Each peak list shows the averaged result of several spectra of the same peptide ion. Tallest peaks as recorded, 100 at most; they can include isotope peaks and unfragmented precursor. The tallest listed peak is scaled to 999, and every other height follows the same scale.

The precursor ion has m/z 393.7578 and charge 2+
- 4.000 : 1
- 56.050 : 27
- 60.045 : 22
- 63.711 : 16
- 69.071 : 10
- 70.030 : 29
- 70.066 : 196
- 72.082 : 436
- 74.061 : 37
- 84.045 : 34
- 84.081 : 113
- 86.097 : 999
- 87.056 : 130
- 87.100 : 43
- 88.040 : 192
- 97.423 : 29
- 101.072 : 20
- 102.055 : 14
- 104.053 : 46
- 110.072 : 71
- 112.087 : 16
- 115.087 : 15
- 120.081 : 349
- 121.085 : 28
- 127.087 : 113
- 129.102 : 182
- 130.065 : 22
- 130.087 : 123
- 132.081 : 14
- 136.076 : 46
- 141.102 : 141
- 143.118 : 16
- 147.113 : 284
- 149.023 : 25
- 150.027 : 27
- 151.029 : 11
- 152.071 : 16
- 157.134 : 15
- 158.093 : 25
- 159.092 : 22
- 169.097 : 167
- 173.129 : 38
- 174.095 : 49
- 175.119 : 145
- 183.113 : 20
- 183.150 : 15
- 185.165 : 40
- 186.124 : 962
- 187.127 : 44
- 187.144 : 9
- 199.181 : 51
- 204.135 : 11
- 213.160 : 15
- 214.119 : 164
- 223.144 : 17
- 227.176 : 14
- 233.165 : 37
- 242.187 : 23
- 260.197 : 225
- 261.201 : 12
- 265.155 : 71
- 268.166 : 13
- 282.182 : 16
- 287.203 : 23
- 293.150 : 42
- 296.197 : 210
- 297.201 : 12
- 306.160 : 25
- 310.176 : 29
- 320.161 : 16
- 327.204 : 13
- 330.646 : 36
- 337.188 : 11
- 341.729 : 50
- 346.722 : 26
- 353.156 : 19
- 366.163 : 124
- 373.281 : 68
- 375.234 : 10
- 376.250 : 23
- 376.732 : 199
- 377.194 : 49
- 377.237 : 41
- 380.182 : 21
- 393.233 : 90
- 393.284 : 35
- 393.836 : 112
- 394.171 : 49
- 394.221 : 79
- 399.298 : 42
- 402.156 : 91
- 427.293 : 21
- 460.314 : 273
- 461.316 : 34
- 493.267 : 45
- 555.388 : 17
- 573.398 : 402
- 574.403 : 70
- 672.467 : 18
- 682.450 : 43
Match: NVLSLIK, very high
Modified residues: none
Elemental formula: C36H67N9O10
Theoretical neutral mass: 785.5011 Da
Cleavages seen: 6 of 6
Protein: Lipopolysaccharide heptosyltransferase 3 (waaQ, P25742)
Location: 63-69
Peak identities: {"60.05": "Imm-S", "72.08": "Imm-V", "84.08": "Imm-K-NH3", "86.10": "Imm-L/I", "87.06": "a1+", "87.10": "Imm-L/I isotope", "129.10": "y1-H2O+", "130.09": "y1-NH3+", "147.11": "y1+", "185.17": "int(VL-CO)", "186.12": "a2+", "187.13": "a2+ isotope", "199.18": "int(LI-CO)", "213.16": "int(VL)", "214.12": "b2+", "227.18": "int(LI)", "242.19": "y2-H2O+", "260.20": "y2+", "261.20": "y2+ isotope", "287.20": "y5++", "310.18": "b3-NH3+", "327.20": "b3+", "373.28": "y3+", "427.29": "int(LSLI)", "460.31": "y4+", "461.32": "y4+ isotope", "555.39": "y5-H2O+", "573.40": "y5+", "574.40": "y5+ isotope", "672.47": "y6+"}

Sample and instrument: The sample analysed here came from Escherichia coli. Fragment ions were generated by HCD.